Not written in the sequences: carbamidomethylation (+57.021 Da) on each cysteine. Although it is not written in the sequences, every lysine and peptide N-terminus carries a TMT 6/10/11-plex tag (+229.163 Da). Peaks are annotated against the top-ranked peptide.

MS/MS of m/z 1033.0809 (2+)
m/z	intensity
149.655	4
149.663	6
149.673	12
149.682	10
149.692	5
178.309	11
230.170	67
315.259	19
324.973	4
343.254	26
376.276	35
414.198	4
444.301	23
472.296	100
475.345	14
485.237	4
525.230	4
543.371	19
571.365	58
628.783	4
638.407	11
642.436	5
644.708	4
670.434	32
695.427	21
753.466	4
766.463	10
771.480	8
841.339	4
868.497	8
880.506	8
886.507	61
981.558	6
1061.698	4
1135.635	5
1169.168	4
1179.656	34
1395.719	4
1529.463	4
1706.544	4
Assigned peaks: [(376.28, "y1 +K"), (475.35, "y2 +V"), (638.41, "y3 +Y"), (695.43, "y4 +G"), (766.46, "y5 +A"), (880.51, "y6 +N"), (981.56, "y7 +T"), (1179.66, "y9 +PT"), (1395.72, "y11 +TD"), (343.25, "b1 +L"), (472.30, "b2 +E"), (571.37, "b3 +V"), (670.43, "b4 +V"), (771.48, "b5 +T"), (886.51, "b6 +D"), (753.47, "b5-H2O"), (868.50, "b6-H2O"), (315.26, "a1"), (444.30, "a2"), (543.37, "a3"), (642.44, "a4"), (414.20, "internal-PTTN"), (485.24, "internal-PTTNA"), (230.17, "intact tag")]
Leading candidate: LEVVTDPTTNAGYVK
Probability: 99%
PTMs: only the fixed ones | Precursor mass error: -1.8 ppm | Matched intensity: 87% | Bond coverage: 13 of 14 | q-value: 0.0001 | Protein: Cadherin-17 (Cdh17, Q9R100) | Position in protein: 499-513 | Organism: Mus musculus | Neutral mass: 2064.147 Da

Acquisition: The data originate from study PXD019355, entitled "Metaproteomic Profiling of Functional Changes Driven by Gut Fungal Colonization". Biological source: Mus musculus. Sample details: material: jejunal tissue. Proteolysis: trypsin. Fragmentation: HCD; instrument: Orbitrap Fusion Lumos.